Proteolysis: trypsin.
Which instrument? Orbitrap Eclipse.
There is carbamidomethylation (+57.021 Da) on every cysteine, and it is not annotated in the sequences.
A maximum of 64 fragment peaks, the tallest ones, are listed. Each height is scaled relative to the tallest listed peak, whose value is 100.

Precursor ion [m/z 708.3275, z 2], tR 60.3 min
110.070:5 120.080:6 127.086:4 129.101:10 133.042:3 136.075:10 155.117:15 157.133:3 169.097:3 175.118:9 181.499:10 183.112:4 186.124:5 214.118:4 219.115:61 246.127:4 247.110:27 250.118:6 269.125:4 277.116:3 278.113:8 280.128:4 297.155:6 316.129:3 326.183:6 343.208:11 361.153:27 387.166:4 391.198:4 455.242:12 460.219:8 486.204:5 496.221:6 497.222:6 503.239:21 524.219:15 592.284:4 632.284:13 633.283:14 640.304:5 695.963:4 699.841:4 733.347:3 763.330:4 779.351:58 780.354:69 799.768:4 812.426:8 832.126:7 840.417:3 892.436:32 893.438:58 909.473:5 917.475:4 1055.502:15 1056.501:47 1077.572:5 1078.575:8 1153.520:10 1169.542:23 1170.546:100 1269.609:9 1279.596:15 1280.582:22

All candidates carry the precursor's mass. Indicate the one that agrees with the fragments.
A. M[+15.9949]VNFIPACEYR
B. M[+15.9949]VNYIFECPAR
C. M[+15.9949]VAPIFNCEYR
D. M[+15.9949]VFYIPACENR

B
Matched b and y ions: 5 for A, 11 for B, 3 for C and 3 for D.

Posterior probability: 99%
Fragment annotation: 120.080 = imm. F; 133.042 = imm. C(cam); 136.075 = imm. Y; 175.118 = y1; 183.112 = b2-CH4SO; 219.115 = a2; 247.110 = b2; 297.155 = b3-CH4SO; 326.183 = y3-NH3; 343.208 = y3; 361.153 = b3; 391.198 = internal NYI; 460.219 = b4-CH4SO; 496.221 = a4; 503.239 = y4; 524.219 = b4; 632.284 = y5; 779.351 = y6; 892.436 = y7; 1055.502 = y8; 1169.542 = y9